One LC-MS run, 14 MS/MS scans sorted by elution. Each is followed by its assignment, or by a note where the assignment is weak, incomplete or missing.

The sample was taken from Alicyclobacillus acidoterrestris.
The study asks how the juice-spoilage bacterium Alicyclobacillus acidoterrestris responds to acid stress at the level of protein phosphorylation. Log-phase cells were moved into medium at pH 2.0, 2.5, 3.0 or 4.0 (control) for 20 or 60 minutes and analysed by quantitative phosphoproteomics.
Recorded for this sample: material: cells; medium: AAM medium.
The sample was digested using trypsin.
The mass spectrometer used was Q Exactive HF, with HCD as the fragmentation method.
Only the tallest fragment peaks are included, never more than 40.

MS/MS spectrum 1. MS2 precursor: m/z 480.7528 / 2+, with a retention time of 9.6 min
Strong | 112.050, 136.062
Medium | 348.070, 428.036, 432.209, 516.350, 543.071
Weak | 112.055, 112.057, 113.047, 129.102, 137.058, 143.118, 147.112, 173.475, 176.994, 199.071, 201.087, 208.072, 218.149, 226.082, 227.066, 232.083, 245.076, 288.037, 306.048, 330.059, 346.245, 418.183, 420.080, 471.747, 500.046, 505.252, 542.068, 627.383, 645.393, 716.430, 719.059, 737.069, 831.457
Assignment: EDAEGIKAK 90%
Mass error: -1.4 ppm
Bond coverage: 7 of 8
Identified fragments:
ion	m/z
y1	147.112
y2	218.149
y3	346.245
y5	516.350
y6	645.393
y7	716.430
y8	831.457
b2	245.076
y1-H2O	129.102
y6-H2O	627.383
b2-H2O	227.066
prec-H2O²⁺	471.747

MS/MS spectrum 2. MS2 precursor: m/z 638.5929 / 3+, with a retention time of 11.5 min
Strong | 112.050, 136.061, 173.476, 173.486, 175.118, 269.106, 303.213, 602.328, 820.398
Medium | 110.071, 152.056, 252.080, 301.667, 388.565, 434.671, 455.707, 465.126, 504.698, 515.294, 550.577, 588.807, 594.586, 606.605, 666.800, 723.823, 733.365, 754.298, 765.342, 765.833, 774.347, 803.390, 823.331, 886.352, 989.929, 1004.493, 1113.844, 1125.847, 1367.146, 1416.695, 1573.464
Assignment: MHTNS[+79.9663]GSGNQSMSPDKR 55%; else MHTNSGS[+79.9663]GNQSMSPDKR 40%
Identified fragments, assuming the first:
ion	m/z
y1	175.118
y2	303.213
y4	515.294
y5	602.328
y5²⁺	301.667
y6	733.365
y7	820.398
y15²⁺	823.331
b2	269.106
y13-H3PO4²⁺	666.800
y14-H3PO4²⁺	723.823
y15-H3PO4²⁺	774.347
b8-H3PO4	754.298
b9-H3PO4²⁺	434.671
imm. H	110.071

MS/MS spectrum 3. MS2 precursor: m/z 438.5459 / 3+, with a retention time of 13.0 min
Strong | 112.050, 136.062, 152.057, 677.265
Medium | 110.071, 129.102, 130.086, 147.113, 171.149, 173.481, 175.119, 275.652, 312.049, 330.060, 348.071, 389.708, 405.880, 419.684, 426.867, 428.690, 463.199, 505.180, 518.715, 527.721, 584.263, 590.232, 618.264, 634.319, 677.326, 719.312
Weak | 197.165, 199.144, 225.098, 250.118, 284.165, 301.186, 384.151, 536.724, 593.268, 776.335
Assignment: KIESHTIY[+79.9663]SR 99%
Mass error: -1.4 ppm
Bond coverage: 7 of 9
Identified fragments:
ion	m/z
y1	175.119
y3	505.180
y4	618.264
y5	719.312
y6²⁺	428.690
y8²⁺	536.724
y9²⁺	593.268
y6-H2O²⁺	419.684
y7-H2O²⁺	463.199
y8-H2O²⁺	527.721
y9-H2O²⁺	584.263
imm. H	110.071

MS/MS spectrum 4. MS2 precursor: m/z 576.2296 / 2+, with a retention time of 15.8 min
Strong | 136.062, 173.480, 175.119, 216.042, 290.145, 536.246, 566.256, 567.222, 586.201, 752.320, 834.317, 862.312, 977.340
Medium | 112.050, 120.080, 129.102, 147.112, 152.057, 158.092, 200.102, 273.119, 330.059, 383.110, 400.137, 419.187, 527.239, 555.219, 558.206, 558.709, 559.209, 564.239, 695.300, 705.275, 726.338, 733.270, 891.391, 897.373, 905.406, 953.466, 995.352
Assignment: Y[+79.9663]RGEFEDR 99%
Mass error: +0.2 ppm
Bond coverage: 6 of 7
Identified fragments:
ion	m/z
y1	175.119
y2	290.145
y3	419.187
y4	566.256
y5	695.300
y6	752.320
b2	400.137
b4	586.201
b5	733.270
b6	862.312
b7	977.340
y1-NH3	158.092
y2-NH3	273.119
y7-NH3	891.391
b2-NH3	383.110
a1	216.042
a4	558.206
a5	705.275
a6	834.317
prec-H3PO4²⁺	527.239
prec-H2O²⁺	567.222
imm. F	120.080

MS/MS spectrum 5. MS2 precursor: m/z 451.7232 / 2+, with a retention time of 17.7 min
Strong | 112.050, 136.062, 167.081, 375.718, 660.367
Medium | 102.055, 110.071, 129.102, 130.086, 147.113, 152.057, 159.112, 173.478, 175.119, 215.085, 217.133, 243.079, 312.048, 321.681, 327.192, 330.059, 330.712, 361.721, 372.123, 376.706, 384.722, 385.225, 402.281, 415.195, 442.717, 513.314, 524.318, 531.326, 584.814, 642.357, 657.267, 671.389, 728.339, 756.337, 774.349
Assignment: [-17.0265]-QMEERVK 99%
Mass error: -1.0 ppm
Bond coverage: 5 of 6
Identified fragments:
ion	m/z
y1	147.113
y3	402.281
y4	531.326
y5	660.367
b2	243.079
b3	372.123
b5	657.267
b6	756.337
y1-H2O	129.102
y1-NH3	130.086
y4-H2O	513.314
y5-H2O	642.357
y5-H2O²⁺	321.681
a2	215.085
a6	728.339
prec-H2O²⁺	442.717
internal EER	415.195
imm. E	102.055

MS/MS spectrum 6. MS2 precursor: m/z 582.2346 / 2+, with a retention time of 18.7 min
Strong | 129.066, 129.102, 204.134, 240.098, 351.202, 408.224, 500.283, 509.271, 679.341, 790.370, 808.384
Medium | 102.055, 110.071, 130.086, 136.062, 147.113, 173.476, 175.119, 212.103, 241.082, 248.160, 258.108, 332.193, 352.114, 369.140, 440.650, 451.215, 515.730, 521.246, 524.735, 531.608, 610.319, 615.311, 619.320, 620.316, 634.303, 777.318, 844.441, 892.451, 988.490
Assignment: EQES[+79.9663]TTGFGK 99%
Mass error: +0.3 ppm
Bond coverage: 8 of 9
Identified fragments:
ion	m/z
y1	147.113
y2	204.134
y3	351.202
y4	408.224
y5	509.271
y6	610.319
y7	777.318
b2	258.108
y1-H2O	129.102
y1-NH3	130.086
y7-H3PO4	679.341
y8-H3PO4	808.384
b2-H2O	240.098
b2-NH3	241.082
b3-H2O	369.140
a1	102.055

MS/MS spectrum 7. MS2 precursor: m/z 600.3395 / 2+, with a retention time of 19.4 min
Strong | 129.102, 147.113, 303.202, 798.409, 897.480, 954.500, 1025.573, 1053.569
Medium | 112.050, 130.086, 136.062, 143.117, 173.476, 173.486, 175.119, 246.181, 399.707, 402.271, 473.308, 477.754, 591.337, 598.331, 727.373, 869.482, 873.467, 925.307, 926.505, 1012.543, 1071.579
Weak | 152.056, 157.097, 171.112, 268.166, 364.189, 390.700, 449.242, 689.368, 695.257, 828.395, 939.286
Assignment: AVREAAEAVGVK 99%
Mass error: -2.1 ppm
Bond coverage: 8 of 11
Identified fragments:
ion	m/z
y1	147.113
y2	246.181
y3	303.202
y4	402.271
y5	473.308
y9	873.467
b2	171.112
b6	598.331
b7	727.373
b7²⁺	364.189
b8	798.409
b8²⁺	399.707
b9	897.480
b9²⁺	449.242
b10	954.500
b10²⁺	477.754
b11	1053.569
y1-H2O	129.102
y1-NH3	130.086
y10-NH3	1012.543
b8-H2O²⁺	390.700
a2	143.117
a9	869.482
a10	926.505
a11	1025.573
prec-H2O²⁺	591.337
internal VG	157.097

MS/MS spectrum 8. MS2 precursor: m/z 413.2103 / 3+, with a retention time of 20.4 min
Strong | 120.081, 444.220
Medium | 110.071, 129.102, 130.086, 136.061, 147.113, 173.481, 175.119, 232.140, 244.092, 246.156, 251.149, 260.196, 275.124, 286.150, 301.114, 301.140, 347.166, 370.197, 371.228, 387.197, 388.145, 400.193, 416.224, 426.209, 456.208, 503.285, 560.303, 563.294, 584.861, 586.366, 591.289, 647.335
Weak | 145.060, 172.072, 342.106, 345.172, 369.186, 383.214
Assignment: RETGFSGNELK 99%
Mass error: -0.6 ppm
Bond coverage: 8 of 10
Identified fragments:
ion	m/z
y1	147.113
y2	260.196
y4	503.285
y5	560.303
y6	647.335
b2	286.150
b3	387.197
b4	444.220
b5	591.289
y1-H2O	129.102
y1-NH3	130.086
y3-H2O	371.228
b3-H2O	369.186
a4	416.224
a5	563.294
internal SG	145.060
internal GN	172.072
internal NE	244.092
internal GNE	301.114
internal SGNE	388.145
imm. F	120.081

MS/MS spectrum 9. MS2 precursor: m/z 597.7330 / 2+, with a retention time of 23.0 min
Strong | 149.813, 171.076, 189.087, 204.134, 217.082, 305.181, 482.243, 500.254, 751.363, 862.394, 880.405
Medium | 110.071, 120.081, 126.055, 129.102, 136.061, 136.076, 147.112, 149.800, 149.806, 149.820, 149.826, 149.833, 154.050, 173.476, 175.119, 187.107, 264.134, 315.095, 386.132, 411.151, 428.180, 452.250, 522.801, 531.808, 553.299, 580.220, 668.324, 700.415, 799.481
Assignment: SEET[+79.9663]DTFTGK 99%
Mass error: +2.1 ppm
Bond coverage: 7 of 9
Identified fragments:
ion	m/z
y1	147.112
y2	204.134
y3	305.181
y4	452.250
y5	553.299
y6	668.324
b2	217.082
y1-H2O	129.102
y2-NH3	187.107
y7-H3PO4	751.363
y8-H3PO4	880.405
a2	189.087
imm. F	120.081

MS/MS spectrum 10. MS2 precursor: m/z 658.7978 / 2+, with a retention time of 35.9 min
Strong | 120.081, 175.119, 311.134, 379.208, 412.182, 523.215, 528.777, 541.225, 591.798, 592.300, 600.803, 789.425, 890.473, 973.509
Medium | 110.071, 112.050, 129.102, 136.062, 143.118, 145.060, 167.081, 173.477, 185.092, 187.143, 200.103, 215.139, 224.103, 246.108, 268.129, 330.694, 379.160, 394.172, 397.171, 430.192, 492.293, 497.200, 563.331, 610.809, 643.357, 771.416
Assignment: SGTT[+79.9663]TEPAIGFR 95%
Mass error: +0.1 ppm
Bond coverage: 9 of 11
Identified fragments:
ion	m/z
y1	175.119
y3	379.208
y4	492.293
y5	563.331
y6²⁺	330.694
y7	789.425
y8	890.473
b2	145.060
b3	246.108
y6-NH3	643.357
y7-H2O	771.416
y9-H3PO4	973.509
b5-H3PO4	430.192
imm. F	120.081

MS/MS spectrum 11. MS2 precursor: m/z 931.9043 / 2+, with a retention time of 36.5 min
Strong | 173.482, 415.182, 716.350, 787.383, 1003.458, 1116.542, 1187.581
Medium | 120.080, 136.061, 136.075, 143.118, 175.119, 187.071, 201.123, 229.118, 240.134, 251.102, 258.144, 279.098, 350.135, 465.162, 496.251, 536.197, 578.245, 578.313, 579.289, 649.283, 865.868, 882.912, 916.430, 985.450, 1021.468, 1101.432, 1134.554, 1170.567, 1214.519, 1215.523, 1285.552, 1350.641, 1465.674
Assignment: ADIDYALSEAHT[+79.9663]TYGR 95%
Mass error: +3.0 ppm
Bond coverage: 7 of 15
Identified fragments:
ion	m/z
y1	175.119
y4	496.251
y9	1101.432
y10	1214.519
y11	1285.552
b2	187.071
b4	415.182
b5	578.245
b6	649.283
y5-H3PO4	579.289
y6-H3PO4	716.350
y7-H3PO4	787.383
y8-H3PO4	916.430
y9-H3PO4	1003.458
y10-H3PO4	1116.542
y11-H3PO4	1187.581
y12-H3PO4	1350.641
y13-H3PO4	1465.674
prec-H3PO4²⁺	882.912
internal LS	201.123
internal DI	229.118
internal DY-CO	251.102
internal DY	279.098
internal DYA	350.135
imm. Y	136.075
y10 isotope	1215.523

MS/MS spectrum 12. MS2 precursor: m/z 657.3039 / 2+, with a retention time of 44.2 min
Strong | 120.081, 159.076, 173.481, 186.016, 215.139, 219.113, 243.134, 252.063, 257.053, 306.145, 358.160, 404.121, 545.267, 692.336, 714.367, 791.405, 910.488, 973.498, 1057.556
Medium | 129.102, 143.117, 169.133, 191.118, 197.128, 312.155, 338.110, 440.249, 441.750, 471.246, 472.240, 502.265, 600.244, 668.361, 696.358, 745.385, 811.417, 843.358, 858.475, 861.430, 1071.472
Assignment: LEDLKDPVFAS[+79.9663] 99%
Mass error: -1.5 ppm
Bond coverage: 8 of 10
Identified fragments:
ion	m/z
y1	186.016
y2	257.053
y3	404.121
y5	600.244
y7	843.358
y9	1071.472
b2	243.134
b3	358.160
b4	471.246
b6	714.367
b7	811.417
b8	910.488
b9	1057.556
y2-H3PO4	159.076
y3-H3PO4	306.145
y5-H3PO4	502.265
y7-H3PO4	745.385
y8-H3PO4	858.475
y9-H3PO4	973.498
b6-H2O	696.358
a2	215.139
internal PV-CO	169.133
internal FA-CO	191.118
internal PV	197.128
internal FA	219.113
internal DPV	312.155
internal KDPV	440.249
internal DLKD	472.240
imm. F	120.081

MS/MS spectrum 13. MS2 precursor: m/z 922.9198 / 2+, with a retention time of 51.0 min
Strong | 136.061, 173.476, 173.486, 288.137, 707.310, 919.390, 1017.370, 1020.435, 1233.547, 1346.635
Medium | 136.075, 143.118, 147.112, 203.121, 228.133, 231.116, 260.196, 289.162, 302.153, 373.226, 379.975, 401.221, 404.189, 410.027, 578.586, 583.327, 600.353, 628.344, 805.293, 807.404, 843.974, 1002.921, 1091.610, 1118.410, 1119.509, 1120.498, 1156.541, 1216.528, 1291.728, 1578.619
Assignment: VMGILNVTPDSFS[+79.9663]DGGR 80%; else VMGILNVTPDS[+79.9663]FSDGGR 20%
Identified fragments, assuming the first:
ion	m/z
y3	289.162
y4	404.189
y7	805.293
y9	1017.370
y10	1118.410
b2	231.116
b3	288.137
b4	401.221
b6	628.344
y7-H3PO4	707.310
y9-H3PO4	919.390
y10-H3PO4	1020.435
y11-H3PO4	1119.509
y12-H3PO4	1233.547
y13-H3PO4	1346.635
a2	203.121
a4	373.226
a6	600.353
internal LN	228.133
internal MGI	302.153

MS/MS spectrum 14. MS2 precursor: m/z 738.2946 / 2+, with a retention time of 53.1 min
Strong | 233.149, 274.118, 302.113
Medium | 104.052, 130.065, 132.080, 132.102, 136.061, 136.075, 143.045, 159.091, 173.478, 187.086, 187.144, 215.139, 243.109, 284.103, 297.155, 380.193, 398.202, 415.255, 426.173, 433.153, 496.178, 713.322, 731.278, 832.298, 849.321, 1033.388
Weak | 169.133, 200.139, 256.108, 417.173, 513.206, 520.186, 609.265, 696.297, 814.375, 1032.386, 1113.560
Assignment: DWMSSNQNS[+79.9663]ITL 98%
Mass error: -3.6 ppm
Bond coverage: 6 of 11
Identified fragments:
ion	m/z
y1	132.102
y2	233.149
b2	302.113
b3	433.153
b4	520.186
b7	849.321
y2-H2O	215.139
y4-H3PO4	415.255
y5-H2O	609.265
b2-H2O	284.103
b7-NH3	832.298
b9-H3PO4	1032.386
a2	274.118
internal NQ	243.109
internal SSNQ	417.173
internal NS[+79.9663]IT	496.178
imm. M	104.052
imm. W	159.091